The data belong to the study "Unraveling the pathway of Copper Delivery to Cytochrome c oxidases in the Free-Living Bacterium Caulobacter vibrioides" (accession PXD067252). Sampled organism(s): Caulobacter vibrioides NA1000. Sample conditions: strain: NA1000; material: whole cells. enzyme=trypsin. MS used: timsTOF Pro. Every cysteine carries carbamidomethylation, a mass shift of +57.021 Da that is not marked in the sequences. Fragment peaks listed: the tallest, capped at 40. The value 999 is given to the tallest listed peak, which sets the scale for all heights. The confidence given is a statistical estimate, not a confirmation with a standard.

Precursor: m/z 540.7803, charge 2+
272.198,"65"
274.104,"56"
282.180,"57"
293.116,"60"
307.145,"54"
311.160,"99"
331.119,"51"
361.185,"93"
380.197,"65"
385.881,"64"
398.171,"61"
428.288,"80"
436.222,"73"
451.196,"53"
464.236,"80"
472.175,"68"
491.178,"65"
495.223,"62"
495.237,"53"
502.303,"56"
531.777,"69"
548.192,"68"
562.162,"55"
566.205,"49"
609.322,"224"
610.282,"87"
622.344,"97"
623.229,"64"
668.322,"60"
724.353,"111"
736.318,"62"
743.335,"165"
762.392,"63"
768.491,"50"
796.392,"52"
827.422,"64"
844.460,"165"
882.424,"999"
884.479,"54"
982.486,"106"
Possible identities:
* VVSADYQ[+0.9840]GLK (0.55)
Peak annotations: 274.10 -> int(SAD) | 531.78 -> parent-H2O 2+ | 609.32 -> y5 | 724.35 -> y6 | 882.42 -> y8